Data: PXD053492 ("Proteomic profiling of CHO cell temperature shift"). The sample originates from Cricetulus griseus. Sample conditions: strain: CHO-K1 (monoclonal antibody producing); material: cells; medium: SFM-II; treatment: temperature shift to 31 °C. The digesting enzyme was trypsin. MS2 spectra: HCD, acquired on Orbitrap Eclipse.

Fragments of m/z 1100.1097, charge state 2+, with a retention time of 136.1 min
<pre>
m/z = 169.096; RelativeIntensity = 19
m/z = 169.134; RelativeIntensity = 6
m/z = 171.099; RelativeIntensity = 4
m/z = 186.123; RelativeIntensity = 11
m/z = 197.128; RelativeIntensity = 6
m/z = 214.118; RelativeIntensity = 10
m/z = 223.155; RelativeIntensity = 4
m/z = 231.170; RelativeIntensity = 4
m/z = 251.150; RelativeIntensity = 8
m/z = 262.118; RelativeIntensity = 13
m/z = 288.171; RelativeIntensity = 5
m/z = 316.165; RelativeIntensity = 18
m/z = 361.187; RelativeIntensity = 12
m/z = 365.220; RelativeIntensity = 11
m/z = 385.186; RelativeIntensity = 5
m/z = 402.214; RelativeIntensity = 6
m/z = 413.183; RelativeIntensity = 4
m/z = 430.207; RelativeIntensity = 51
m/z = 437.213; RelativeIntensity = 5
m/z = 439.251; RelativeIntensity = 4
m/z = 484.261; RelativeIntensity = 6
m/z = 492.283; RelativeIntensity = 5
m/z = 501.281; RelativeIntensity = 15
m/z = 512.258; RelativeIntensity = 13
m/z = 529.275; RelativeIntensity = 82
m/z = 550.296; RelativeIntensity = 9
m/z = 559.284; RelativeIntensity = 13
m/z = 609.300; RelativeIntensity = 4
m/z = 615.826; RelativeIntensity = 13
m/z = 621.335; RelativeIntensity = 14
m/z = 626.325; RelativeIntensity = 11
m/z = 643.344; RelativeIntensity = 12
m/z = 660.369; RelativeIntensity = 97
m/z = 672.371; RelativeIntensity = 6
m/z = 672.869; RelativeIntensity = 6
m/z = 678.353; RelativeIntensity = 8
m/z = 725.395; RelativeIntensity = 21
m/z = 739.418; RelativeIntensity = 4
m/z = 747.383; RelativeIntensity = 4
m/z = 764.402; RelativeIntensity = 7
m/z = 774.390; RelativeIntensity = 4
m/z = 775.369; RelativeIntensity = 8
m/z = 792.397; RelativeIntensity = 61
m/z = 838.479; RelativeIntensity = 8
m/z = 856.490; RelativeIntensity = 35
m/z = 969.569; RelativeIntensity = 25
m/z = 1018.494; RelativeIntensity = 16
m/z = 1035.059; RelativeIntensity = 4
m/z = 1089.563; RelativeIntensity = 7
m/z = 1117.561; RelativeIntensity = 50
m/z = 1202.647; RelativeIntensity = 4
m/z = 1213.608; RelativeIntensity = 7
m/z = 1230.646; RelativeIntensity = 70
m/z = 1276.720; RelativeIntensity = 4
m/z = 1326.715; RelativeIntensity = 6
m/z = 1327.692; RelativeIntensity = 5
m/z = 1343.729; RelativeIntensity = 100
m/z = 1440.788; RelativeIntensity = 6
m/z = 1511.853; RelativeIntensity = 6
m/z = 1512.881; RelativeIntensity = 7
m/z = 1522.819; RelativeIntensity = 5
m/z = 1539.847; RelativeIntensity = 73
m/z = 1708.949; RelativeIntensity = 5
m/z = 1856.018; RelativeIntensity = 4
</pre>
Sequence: HIADLAGNPEVILPVPAFNVI
Posterior probability: 99%
Molecular formula: C103H163N25O28; Calculated monoisotopic mass: 2198.2099 Da; Precursor mass error: -2.3 ppm; Intensity explained: 87%; Measured neutral mass: 2198.205 Da; Order taken from the database: H1-I2, A3-D4, P9-E10, P16-A17, F18-N19, V20-I21
Ions assigned:
m/z 1343.73: b13+
m/z 660.37: y6+
m/z 529.28: internal PAFNV
m/z 1539.85: b15+
m/z 1230.65: b12+
m/z 792.40: b8+
m/z 430.21: internal PAFN
m/z 1117.56: b11+
m/z 856.49: y8+
m/z 969.57: y9+
m/z 169.10: internal PA
m/z 316.17: internal PAF
m/z 1018.49: b10+
m/z 621.34: b6+
m/z 262.12: internal FN
m/z 559.28: b11++
m/z 615.83: b12++
m/z 643.34: y6-NH3+
m/z 361.19: internal FNV
m/z 626.33: internal PVPAFN
m/z 365.22: internal PVPA
m/z 186.12: internal NV-CO
m/z 214.12: internal NV
m/z 550.30: b5+
m/z 775.37: b8-NH3+
m/z 251.15: b2+
m/z 678.35: b7+
m/z 1089.56: a11+
m/z 764.40: a8+
m/z 1213.61: b12-NH3+
m/z 169.13: internal PV-CO
m/z 1440.79: b14+
m/z 1511.85: a15+
m/z 672.87: b13++ M+1
m/z 672.37: b13++
m/z 197.13: internal PV
m/z 492.28: y4+
m/z 1522.82: b15-NH3+
m/z 437.21: b4+
m/z 1202.65: a12+
m/z 231.17: y2+
m/z 439.25: internal PEVI
m/z 223.16: a2+
m/z 774.39: b8-H2O+